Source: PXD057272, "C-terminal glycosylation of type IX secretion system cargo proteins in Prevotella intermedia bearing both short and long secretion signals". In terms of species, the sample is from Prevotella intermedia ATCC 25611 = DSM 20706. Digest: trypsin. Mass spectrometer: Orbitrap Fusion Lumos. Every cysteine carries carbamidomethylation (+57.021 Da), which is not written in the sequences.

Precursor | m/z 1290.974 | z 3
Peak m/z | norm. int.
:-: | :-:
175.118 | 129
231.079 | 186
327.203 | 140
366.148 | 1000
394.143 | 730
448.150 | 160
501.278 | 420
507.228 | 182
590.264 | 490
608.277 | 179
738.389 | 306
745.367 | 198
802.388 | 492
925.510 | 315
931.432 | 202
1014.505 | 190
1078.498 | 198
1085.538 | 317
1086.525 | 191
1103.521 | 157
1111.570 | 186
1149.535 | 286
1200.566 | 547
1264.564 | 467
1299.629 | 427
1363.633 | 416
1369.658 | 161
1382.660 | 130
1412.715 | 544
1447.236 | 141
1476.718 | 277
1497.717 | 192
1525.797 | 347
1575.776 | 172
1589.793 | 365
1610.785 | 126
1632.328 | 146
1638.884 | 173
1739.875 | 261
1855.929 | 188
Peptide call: [Acetyl]-MGYLTIEQINNILQNKTDELGAEEGEPRPADIEK
Match confidence: 0.40
Neutral mass: 3869.900 Da
Labelled peaks: b2 231.079; a3 366.148; b3 394.143; b4 507.228; b5-18 590.264; b5 608.277; y8 925.510; y10 1111.570; y12 1369.658; y26(2+) 1447.236; y14 1497.717; y28(2+) 1575.776; y15 1610.785; y29(2+) 1632.328; y16 1739.875